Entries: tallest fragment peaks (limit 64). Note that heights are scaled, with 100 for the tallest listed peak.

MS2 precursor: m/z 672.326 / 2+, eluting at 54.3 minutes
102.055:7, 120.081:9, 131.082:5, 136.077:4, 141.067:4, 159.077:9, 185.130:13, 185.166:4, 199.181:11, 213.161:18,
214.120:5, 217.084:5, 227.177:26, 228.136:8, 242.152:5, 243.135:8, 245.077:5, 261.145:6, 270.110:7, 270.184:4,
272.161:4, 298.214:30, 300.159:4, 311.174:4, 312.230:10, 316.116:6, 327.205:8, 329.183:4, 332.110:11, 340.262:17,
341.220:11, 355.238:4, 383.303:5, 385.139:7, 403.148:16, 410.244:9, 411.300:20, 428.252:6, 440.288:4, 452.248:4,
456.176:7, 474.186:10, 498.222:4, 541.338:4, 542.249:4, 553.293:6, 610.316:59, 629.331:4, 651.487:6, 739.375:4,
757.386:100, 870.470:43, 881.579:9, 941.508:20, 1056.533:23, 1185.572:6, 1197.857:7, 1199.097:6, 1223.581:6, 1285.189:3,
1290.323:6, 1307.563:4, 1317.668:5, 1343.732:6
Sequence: ASEDALFGTMRF-(-0.98) (confidence 99%)
Calculated monoisotopic mass: 1342.6340 Da
Bond coverage: 8 of 11
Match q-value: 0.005
From protein: FMRFamide-like neuropeptides 3 (flp-3, Q23212)
Residues: 115-126
Species: Caenorhabditis elegans
Stretches of unproven order: A1-S2, M10-F12
Matched peaks: 757.386 [y(6)]; 610.316 [y(5)]; 870.470 [y(7)]; 1056.533 [y(9)]; 941.508 [y(8)]; 403.148 [b(4)]; 185.130 [internal AL]; 332.110 [internal SED]; 474.186 [b(5)]; 159.077 [b(2)]; 120.081 [immonium F]; 270.110 [b(3)-18]; 102.055 [immonium E]; 385.139 [b(4)-18]; 456.176 [b(5)-18]; 1185.572 [y(10)]; 316.116 [internal EDA]; 553.293 [y(4)]; 131.082 [a(2)]; 217.084 [internal SE]; 245.077 [internal ED]; 739.375 [y(6)-18]; 141.067 [b(2)-18]; 300.159 [internal DAL]; 452.248 [y(3)]

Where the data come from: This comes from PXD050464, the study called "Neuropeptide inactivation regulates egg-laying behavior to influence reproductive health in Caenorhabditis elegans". Biological source: Caenorhabditis elegans. Conditions of this sample: material: whole worms (adult hermaphrodites); time: day 2 adult; extract: acidified methanol, hexane delipidated, size-exclusion >700 Da, C18 desalted (endogenous peptides). These peptides were analyzed without prior protease digestion. The peptides were measured on Q Exactive.